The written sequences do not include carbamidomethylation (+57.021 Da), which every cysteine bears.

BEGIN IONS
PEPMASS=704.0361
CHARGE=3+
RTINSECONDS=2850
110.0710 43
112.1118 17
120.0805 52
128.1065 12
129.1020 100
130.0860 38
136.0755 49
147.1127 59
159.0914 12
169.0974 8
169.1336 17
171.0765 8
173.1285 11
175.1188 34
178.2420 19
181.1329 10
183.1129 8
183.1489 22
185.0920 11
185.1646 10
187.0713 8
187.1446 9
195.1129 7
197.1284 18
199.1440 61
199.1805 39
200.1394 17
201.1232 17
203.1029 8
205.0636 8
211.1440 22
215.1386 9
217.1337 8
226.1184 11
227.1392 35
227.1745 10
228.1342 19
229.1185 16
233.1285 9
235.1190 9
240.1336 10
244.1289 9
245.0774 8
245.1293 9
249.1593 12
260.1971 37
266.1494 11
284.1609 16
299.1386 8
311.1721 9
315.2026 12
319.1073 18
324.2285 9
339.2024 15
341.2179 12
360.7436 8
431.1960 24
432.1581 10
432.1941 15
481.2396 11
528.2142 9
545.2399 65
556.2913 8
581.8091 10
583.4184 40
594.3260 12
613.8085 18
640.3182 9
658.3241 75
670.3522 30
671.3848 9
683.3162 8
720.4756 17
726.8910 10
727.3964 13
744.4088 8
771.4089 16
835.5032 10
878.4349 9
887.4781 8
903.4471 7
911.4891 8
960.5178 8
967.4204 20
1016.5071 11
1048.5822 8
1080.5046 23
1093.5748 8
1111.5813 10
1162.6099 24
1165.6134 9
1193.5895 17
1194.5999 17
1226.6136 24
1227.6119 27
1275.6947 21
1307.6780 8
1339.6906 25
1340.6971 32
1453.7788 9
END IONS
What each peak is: no ion series assigned
Assignment: no reliable match

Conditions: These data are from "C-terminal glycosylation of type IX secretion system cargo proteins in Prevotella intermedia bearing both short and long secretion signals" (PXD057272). Source species: Prevotella intermedia ATCC 25611 = DSM 20706. Recorded for this sample: strain: ATCC 25611; medium: brain-heart infusion and tryptic soy broth with hemin, vitamin K and cysteine; time: 24 h growth. For digestion, trypsin was used. The spectra were recorded on Orbitrap Fusion Lumos.